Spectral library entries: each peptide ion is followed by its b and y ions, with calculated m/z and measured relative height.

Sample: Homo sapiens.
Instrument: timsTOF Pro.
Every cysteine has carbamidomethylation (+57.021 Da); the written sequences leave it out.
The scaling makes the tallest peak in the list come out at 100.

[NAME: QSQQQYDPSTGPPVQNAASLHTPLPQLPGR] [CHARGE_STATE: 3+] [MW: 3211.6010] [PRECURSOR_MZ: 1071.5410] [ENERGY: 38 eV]
mz | RelativeIntensity | annotation
:--- | :--- | :---
329.19 | 61 | y3+
442.28 | 65 | y4+
472.22 | 48 | b4+
558.32 | 58 | y10++
600.27 | 55 | b5+
614.86 | 100 | y11++
658.38 | 59 | y12++
667.39 | 39 | y6+
729.41 | 8 | y14++
786.44 | 93 | y15++
850.47 | 43 | y16++
877.53 | 44 | y8+
878.36 | 50 | b7+
900.00 | 52 | y17++
997.05 | 73 | y19++
1115.63 | 8 | y10+
1119.60 | 55 | y22++
1163.50 | 50 | b10+
1168.13 | 88 | y23++
1225.64 | 68 | y24++
1513.69 | 33 | b14+
//

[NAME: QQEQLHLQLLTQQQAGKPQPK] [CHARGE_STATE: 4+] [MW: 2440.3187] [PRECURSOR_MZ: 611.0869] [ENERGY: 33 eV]
mz | RelativeIntensity | annotation
:--- | :--- | :---
244.17 | 100 | y2+
427.25 | 63 | y8++
469.28 | 16 | y4+
654.39 | 24 | y6+
718.91 | 75 | y13++
725.43 | 58 | y7+
853.49 | 55 | y8+
981.55 | 46 | y9+
1118.60 | 32 | b9+
//

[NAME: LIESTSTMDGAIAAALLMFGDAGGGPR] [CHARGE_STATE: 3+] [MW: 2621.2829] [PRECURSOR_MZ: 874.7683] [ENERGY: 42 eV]
mz | RelativeIntensity | annotation
:--- | :--- | :---
443.24 | 62 | y5+
514.27 | 89 | y6+
544.30 | 100 | b5+
629.30 | 92 | y7+
686.32 | 94 | y8+
833.39 | 56 | y9+
964.43 | 87 | y10+
1190.60 | 89 | y12+
//

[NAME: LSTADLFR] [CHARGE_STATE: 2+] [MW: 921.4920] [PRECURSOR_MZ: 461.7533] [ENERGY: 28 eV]
mz | RelativeIntensity | annotation
:--- | :--- | :---
322.19 | 27 | y2+
373.21 | 37 | b4+
435.27 | 52 | y3+
488.24 | 17 | b5+
550.30 | 31 | y4+
621.34 | 21 | y5+
722.38 | 63 | y6+
809.42 | 100 | y7+
//

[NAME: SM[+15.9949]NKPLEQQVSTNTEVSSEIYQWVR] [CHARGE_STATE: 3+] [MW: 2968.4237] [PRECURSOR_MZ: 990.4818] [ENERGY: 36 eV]
mz | RelativeIntensity | annotation
:--- | :--- | :---
460.27 | 70 | y3+
586.29 | 99 | b10++
588.33 | 60 | y4+
751.39 | 86 | y5+
864.47 | 64 | y6+
901.93 | 84 | b16++
944.45 | 48 | b8+
949.47 | 48 | y16++
1053.49 | 78 | b19++
1080.55 | 38 | y8+
1110.03 | 82 | b20++
1142.05 | 100 | y19++
1167.58 | 39 | y9+
1171.58 | 48 | b10+
1266.65 | 9 | y10+
1473.70 | 74 | b13+
//

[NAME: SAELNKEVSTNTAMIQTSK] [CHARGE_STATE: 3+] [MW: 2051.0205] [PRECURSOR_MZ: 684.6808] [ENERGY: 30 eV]
mz | RelativeIntensity | annotation
:--- | :--- | :---
335.19 | 33 | y3+
386.70 | 34 | b7++
401.20 | 42 | b4+
436.23 | 37 | b8++
463.25 | 15 | y4+
479.75 | 41 | b9++
497.26 | 24 | y9++
515.25 | 35 | b5+
576.34 | 100 | y5+
587.29 | 57 | b11++
591.30 | 37 | y11++
637.81 | 26 | b12++
673.33 | 43 | b13++
707.38 | 59 | y6+
769.40 | 21 | y14++
772.38 | 17 | b7+
778.41 | 53 | y7+
826.42 | 26 | y15++
871.45 | 21 | b8+
879.46 | 38 | y8+
947.48 | 27 | y17++
958.48 | 4 | b9+
993.50 | 37 | y9+
1059.53 | 23 | b10+
1173.57 | 20 | b11+
1181.58 | 30 | y11+
1280.65 | 15 | y12+
1409.69 | 29 | y13+
//

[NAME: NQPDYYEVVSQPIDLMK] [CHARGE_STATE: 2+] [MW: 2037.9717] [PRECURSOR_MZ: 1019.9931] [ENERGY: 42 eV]
mz | RelativeIntensity | annotation
:--- | :--- | :---
278.15 | 67 | y2+
391.24 | 62 | y3+
455.19 | 49 | b4+
506.26 | 71 | y4+
618.25 | 32 | b5+
716.40 | 32 | y6+
844.46 | 54 | y7+
910.36 | 100 | b7+
931.49 | 52 | y8+
1009.43 | 56 | b8+
1030.56 | 50 | y9+
1129.63 | 24 | y10+
1420.64 | 60 | b12+
//

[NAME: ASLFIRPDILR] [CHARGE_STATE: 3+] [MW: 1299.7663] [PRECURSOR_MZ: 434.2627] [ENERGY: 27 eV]
mz | RelativeIntensity | annotation
:--- | :--- | :---
288.20 | 29 | y2+
401.29 | 86 | y3+
441.78 | 45 | y7++
515.31 | 100 | y8++
516.31 | 50 | y4+
571.86 | 53 | y9++
613.37 | 71 | y5+
615.37 | 51 | y10++
769.47 | 29 | y6+
882.55 | 37 | y7+
1013.58 | 24 | b9+
1029.62 | 33 | y8+
//

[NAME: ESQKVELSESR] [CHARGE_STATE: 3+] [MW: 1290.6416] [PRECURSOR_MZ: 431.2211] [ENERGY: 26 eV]
mz | RelativeIntensity | annotation
:--- | :--- | :---
239.62 | 62 | y4++
262.15 | 46 | y2+
351.18 | 53 | b6++
391.19 | 88 | y3+
474.26 | 98 | y8++
478.23 | 100 | y4+
538.29 | 50 | y9++
572.30 | 47 | b5+
591.31 | 99 | y5+
701.35 | 14 | b6+
720.35 | 56 | y6+
819.42 | 69 | y7+
947.52 | 32 | y8+
//

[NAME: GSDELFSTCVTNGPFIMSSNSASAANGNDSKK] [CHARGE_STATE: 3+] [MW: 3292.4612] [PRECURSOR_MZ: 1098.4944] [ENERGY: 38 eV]
mz | RelativeIntensity | annotation
:--- | :--- | :---
389.13 | 58 | b4+
452.73 | 76 | y9++
502.21 | 59 | b5+
632.30 | 59 | y13++
648.33 | 58 | y6+
649.28 | 38 | b6+
736.31 | 70 | b7+
784.85 | 53 | y16++
833.41 | 33 | y8+
837.36 | 50 | b8+
963.45 | 100 | y19++
991.48 | 28 | y10+
1048.99 | 54 | y21++
1099.51 | 97 | y22++
1279.58 | 21 | y25++
1311.55 | 48 | b12+
1323.10 | 41 | y26++
1350.62 | 50 | y14+
1396.63 | 8 | y27++
//

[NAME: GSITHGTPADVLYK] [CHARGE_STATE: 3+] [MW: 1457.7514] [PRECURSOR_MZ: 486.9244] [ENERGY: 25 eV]
mz | RelativeIntensity | annotation
:--- | :--- | :---
310.18 | 78 | y2+
376.19 | 66 | b8++
403.23 | 100 | y7++
522.33 | 43 | y4+
637.36 | 50 | y5+
654.32 | 72 | b7+
657.86 | 47 | y12++
751.37 | 52 | b8+
805.45 | 30 | y7+
//